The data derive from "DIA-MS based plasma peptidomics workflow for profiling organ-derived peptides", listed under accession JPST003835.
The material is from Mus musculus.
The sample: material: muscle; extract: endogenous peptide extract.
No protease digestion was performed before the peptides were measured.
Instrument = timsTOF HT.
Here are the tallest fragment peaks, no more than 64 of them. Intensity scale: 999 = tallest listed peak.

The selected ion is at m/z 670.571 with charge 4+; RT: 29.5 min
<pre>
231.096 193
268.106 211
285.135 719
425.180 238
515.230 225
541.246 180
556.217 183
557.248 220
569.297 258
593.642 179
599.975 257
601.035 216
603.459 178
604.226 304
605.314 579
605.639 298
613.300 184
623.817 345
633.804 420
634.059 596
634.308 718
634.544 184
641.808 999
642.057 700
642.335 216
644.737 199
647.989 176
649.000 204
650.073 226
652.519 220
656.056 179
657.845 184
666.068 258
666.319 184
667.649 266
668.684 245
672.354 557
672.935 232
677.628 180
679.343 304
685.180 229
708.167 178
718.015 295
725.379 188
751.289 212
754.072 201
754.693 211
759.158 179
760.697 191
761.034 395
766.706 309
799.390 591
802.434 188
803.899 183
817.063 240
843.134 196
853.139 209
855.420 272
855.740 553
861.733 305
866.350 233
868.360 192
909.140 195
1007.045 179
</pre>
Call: FHETETPRPKDFLSKFYMGHDP
P(correct): 90%
Elemental formula: C123H175N31O35S | Calculated mass: 2678.2588 Da | Share of listed intensity explained: 31% | Bonds covered: 11 of 21 | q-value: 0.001 | Source protein: NADH dehydrogenase [ubiquinone] 1 alpha subcomplex subunit 6 (Ndufa6, Q9CQZ5) | Location: 110-131 | Taxon: Mus musculus | Neutral mass: 2678.255 Da
Marked peaks: 231.096 is y2, 285.135 is b2, 425.180 is y4, 515.230 is b4, 541.246 is y9²⁺, 556.217 is y5, 605.314 is b15³⁺, 613.300 is y15³⁺, 633.804 is y21⁴⁺, 634.059 is y21⁴⁺ M+1, 634.308 is y21⁴⁺ M+2, 666.068 is prec-H2O⁴⁺, 666.319 is prec-NH3⁴⁺, 679.343 is y17³⁺, 817.063 is b20³⁺, 855.420 is b21³⁺, 866.350 is y7